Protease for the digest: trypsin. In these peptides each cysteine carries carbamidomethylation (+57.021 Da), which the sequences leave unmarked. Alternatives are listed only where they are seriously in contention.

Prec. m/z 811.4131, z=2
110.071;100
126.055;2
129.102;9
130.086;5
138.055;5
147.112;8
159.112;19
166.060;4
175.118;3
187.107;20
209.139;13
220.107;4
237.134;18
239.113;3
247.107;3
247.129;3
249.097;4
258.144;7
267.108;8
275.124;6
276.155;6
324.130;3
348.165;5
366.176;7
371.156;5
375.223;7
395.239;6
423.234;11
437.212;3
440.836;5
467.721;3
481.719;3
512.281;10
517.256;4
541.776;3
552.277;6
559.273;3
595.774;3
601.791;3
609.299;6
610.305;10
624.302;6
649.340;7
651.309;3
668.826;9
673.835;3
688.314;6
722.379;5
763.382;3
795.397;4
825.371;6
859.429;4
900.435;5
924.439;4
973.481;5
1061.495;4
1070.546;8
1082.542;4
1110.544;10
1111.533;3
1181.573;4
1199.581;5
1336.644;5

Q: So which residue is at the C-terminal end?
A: It is lysine (K).

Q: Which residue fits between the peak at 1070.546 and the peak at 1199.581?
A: The separation is 129.035, consistent with glutamate (E) at residue mass 129.043.

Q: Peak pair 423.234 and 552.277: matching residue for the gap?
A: The spacing comes out at 129.043. That corresponds to glutamate (E), residue mass 129.043.

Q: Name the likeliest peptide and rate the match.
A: SVVHEGLHNHHVEK, 99%

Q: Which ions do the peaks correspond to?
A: y1 at 147.112 | y2 at 276.155 | y3 at 375.223 | y4 at 512.281 | y5 at 649.340 | y6 at 763.382 | y7 at 900.435 | y9 at 1070.546 | y10 at 1199.581 | y11 at 1336.644 | y11 2+ at 668.826 | b2 at 187.107 | b4 at 423.234 | b5 at 552.277 | b6 at 609.299 | b7 at 722.379 | b9 at 973.481 | b10 at 1110.544 | b11 2+ at 624.302 | b12 2+ at 673.835 | y1-H2O at 129.102 | y1-NH3 at 130.086 | y2-H2O at 258.144 | y10-H2O at 1181.573 | a2 at 159.112 | a4 at 395.239 | a10 at 1082.542 | int(VH-CO) at 209.139 | int(VH) at 237.134 | int(HE-CO) at 239.113 | int(HH-CO) at 247.129 | int(HE-H2O) at 249.097 | int(HE) at 267.108 | int(HH) at 275.124 | int(HEG) at 324.130 | int(VHE-H2O) at 348.165 | int(VHE) at 366.176 | int(HEGL) at 437.212 | immonium H at 110.071

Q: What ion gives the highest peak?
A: That peak, m/z 110.071, is immonium H: the immonium ion of histidine.